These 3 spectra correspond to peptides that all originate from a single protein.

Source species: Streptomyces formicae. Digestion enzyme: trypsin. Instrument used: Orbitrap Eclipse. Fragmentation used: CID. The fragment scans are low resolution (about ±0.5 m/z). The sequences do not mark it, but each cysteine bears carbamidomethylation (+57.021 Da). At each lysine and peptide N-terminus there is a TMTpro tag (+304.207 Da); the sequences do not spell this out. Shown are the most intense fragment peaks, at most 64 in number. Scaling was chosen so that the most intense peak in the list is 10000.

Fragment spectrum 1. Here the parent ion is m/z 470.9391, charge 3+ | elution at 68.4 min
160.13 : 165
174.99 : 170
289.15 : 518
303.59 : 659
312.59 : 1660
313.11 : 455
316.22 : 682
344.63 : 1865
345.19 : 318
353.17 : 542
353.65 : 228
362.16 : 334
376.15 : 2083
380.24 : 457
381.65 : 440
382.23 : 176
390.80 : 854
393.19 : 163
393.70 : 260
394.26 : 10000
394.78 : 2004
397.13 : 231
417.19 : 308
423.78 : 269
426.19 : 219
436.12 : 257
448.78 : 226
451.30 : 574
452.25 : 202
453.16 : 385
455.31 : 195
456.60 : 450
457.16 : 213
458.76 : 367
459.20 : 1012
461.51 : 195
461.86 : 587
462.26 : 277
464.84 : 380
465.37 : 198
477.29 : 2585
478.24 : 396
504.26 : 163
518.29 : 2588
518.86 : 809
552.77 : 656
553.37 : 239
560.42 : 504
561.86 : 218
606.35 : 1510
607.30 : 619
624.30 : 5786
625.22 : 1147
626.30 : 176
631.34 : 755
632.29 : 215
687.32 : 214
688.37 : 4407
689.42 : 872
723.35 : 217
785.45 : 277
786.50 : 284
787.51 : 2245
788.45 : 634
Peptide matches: {"LAAAGVFTSNR": "99%"}
What each peak is: [(289.15, "y(2)"), (376.15, "y(3)"), (477.29, "y(4)"), (624.30, "y(5)"), (312.59, "y(5)(2+)"), (723.35, "y(6)"), (362.16, "y(6)(2+)"), (390.80, "y(7)(2+)"), (426.19, "y(8)(2+)"), (461.86, "y(9)(2+)"), (560.42, "b(3)"), (631.34, "b(4)"), (688.37, "b(5)"), (344.63, "b(5)(2+)"), (787.51, "b(6)"), (394.26, "b(6)(2+)"), (518.29, "b(8)(2+)"), (459.20, "y(4)-H2O"), (478.24, "y(4) M+1"), (625.22, "y(5) M+1"), (632.29, "b(4) M+1"), (689.42, "b(5) M+1"), (788.45, "b(6) M+1")]

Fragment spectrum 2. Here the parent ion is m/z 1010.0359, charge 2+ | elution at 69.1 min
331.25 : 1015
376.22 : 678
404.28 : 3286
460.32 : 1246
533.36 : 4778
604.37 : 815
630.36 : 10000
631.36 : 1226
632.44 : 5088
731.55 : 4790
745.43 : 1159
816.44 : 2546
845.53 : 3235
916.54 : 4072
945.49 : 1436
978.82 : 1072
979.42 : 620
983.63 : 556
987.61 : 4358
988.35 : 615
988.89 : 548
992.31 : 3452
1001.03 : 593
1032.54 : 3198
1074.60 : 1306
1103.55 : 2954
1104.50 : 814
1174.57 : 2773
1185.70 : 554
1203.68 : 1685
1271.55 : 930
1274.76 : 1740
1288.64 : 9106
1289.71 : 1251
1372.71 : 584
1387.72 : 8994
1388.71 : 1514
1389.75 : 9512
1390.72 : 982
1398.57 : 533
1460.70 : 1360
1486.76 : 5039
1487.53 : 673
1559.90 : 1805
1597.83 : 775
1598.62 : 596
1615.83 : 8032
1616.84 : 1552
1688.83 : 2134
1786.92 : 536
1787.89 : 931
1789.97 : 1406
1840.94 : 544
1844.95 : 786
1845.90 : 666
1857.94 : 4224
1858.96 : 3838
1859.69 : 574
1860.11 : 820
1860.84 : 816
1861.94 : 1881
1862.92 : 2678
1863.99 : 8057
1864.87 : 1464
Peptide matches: {"VEVVNAASEADAVEVGR": "99%"}
What each peak is: [(331.25, "y(3)"), (460.32, "y(4)"), (630.36, "y(6)"), (745.43, "y(7)"), (816.44, "y(8)"), (945.49, "y(9)"), (1032.54, "y(10)"), (1103.55, "y(11)"), (1174.57, "y(12)"), (1288.64, "y(13)"), (1387.72, "y(14)"), (1486.76, "y(15)"), (1615.83, "y(16)"), (404.28, "b(1)"), (533.36, "b(2)"), (632.44, "b(3)"), (731.55, "b(4)"), (845.53, "b(5)"), (916.54, "b(6)"), (987.61, "b(7)"), (1074.60, "b(8)"), (1203.68, "b(9)"), (1274.76, "b(10)"), (1389.75, "b(11)"), (1460.70, "b(12)"), (1559.90, "b(13)"), (1688.83, "b(14)"), (1787.89, "b(15)"), (1844.95, "b(16)"), (1271.55, "y(13)-NH3"), (1597.83, "y(16)-H2O"), (1185.70, "b(9)-H2O"), (1372.71, "b(11)-NH3"), (376.22, "a(1)"), (604.37, "a(3)"), (1001.03, "precursor-H2O(2+)"), (631.36, "y(6) M+1"), (1104.50, "y(11) M+1"), (1289.71, "y(13) M+1"), (1388.71, "y(14) M+1"), (1390.72, "b(11) M+1"), (1616.84, "y(16) M+1"), (1845.90, "b(16) M+1")]

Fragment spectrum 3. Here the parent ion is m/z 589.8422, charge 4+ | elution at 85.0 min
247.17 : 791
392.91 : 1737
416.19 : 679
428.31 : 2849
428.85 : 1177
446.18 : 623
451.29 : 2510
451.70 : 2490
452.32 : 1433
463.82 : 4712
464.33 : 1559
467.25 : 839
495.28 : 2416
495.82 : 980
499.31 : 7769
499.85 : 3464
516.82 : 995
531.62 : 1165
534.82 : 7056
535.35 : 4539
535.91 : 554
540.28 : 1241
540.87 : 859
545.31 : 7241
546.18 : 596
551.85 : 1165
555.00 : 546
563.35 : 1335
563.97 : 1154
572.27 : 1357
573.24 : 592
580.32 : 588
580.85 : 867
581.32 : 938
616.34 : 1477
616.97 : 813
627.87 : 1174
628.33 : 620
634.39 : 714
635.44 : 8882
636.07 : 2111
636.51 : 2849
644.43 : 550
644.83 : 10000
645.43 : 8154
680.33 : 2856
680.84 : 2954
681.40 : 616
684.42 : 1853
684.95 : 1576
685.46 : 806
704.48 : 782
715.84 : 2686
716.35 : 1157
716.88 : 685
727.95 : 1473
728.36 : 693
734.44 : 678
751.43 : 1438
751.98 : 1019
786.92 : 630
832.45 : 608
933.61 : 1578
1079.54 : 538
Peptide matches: {"LLPGVAAAAGELSAHGGEK": "99%"}
What each peak is: [(451.29, "y(1)"), (580.32, "y(2)"), (416.19, "y(5)(2+)"), (551.85, "y(8)(2+)"), (616.34, "y(9)(2+)"), (644.83, "y(10)(2+)"), (680.84, "y(11)(2+)"), (715.84, "y(12)(2+)"), (751.43, "y(13)(2+)"), (786.92, "y(14)(2+)"), (463.82, "b(7)(2+)"), (499.31, "b(8)(2+)"), (534.82, "b(9)(2+)"), (627.87, "b(11)(2+)"), (684.42, "b(12)(2+)"), (727.95, "b(13)(2+)"), (495.28, "y(7)(2+) or y(13)-H2O(3+)"), (563.35, "b(10)(2+) or y(2)-NH3")]

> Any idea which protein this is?
Arginine biosynthesis bifunctional protein ArgJ (argJ, A0A291Q4D9).

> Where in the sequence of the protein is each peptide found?
LAAAGVFTSNR (36-46), LLPGVAAAAGELSAHGGEK (122-140), VEVVNAASEADAVEVGR (268-284).

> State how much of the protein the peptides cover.
47 of 384 amino acid residues (12%).